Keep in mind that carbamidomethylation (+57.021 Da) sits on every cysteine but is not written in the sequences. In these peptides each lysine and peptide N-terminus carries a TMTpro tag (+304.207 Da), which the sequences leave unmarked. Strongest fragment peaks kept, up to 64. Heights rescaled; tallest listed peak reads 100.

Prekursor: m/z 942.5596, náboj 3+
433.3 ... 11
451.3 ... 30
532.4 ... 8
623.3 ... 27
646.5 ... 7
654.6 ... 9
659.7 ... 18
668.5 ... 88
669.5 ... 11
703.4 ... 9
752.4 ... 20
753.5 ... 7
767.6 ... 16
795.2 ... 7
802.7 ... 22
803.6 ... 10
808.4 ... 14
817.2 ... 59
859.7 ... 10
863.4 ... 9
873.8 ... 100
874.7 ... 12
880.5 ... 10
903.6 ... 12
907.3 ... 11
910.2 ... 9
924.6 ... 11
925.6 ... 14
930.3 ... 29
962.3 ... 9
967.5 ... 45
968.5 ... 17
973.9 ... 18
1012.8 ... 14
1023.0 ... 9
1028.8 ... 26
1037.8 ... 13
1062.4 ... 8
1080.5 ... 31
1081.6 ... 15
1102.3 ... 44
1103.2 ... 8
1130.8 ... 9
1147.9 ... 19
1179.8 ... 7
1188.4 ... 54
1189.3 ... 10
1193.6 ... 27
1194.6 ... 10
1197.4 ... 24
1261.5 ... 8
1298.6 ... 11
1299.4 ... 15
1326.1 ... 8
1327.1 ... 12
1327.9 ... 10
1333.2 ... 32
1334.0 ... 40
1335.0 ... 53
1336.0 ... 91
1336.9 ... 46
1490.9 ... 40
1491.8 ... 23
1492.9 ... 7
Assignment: QVGNVTKPTVIISQEGDK
Reliability: 99%
Close rivals: none
PTMs: only the fixed ones | Calculated mass: 2824.6480 Da | Explained intensity: 72% | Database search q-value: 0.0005 | Protein: Fatty acid-binding protein, brain (FABP7, O15540) | Measured neutral mass: 2824.657 Da | Residues whose order the peaks leave open: G3-N4, P8-T9
Interpreted peaks:
433.3 ... 11 (b1)
451.3 ... 30 (y1)
532.4 ... 8 (b2)
623.3 ... 27 (y3)
646.5 ... 7 (?)
654.6 ... 9 (?)
659.7 ... 18 (?)
668.5 ... 88 (b7++)
669.5 ... 11 (?)
703.4 ... 9 (b4)
752.4 ... 20 (y4)
753.5 ... 7 (y4 13C)
767.6 ... 16 (b9++)
795.2 ... 7 (?)
802.7 ... 22 (?)
803.6 ... 10 (?)
808.4 ... 14 (?)
817.2 ... 59 (b10++)
859.7 ... 10 (?)
863.4 ... 9 (y5-NH3)
873.8 ... 100 (b11++)
874.7 ... 12 (?)
880.5 ... 10 (y5)
903.6 ... 12 (b6)
907.3 ... 11 (?)
910.2 ... 9 (?)
924.6 ... 11 (?)
925.6 ... 14 (?)
930.3 ... 29 (b12++)
962.3 ... 9 (y12++)
967.5 ... 45 (y6)
968.5 ... 17 (y6 13C)
973.9 ... 18 (b13++)
1012.8 ... 14 (y13++)
1023.0 ... 9 (?)
1028.8 ... 26 (b14-H2O++)
1037.8 ... 13 (b14++)
1062.4 ... 8 (y14++)
1080.5 ... 31 (y7)
1081.6 ... 15 (y7 13C)
1102.3 ... 44 (b15++)
1103.2 ... 8 (?)
1130.8 ... 9 (b16++)
1147.9 ... 19 (y16++)
1179.8 ... 7 (?)
1188.4 ... 54 (b17++)
1189.3 ... 10 (?)
1193.6 ... 27 (y8)
1194.6 ... 10 (y8 13C)
1197.4 ... 24 (y17++)
1261.5 ... 8 (?)
1298.6 ... 11 (?)
1299.4 ... 15 (?)
1326.1 ... 8 (?)
1327.1 ... 12 (?)
1327.9 ... 10 (?)
1333.2 ... 32 (?)
1334.0 ... 40 (?)
1335.0 ... 53 (?)
1336.0 ... 91 (b7)
1336.9 ... 46 (b7 13C)
1490.9 ... 40 (y11)
1491.8 ... 23 (y11 13C)
1492.9 ... 7 (?)

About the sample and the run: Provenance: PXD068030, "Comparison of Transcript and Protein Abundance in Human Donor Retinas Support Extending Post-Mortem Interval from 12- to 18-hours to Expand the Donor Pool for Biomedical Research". The sample was obtained from Homo sapiens. Experimental condition: material: retina (macular punch inferior to fovea); mixed in multiplex: post-mortem interval 12 h and 18 h, 7 donors; fraction: high pH fraction 30% acetonitrile. The peptides come from proteins digested with trypsin. Spectra were recorded on Orbitrap Eclipse using CID fragmentation. Low-resolution MS/MS; allow 0.5 m/z on fragment masses.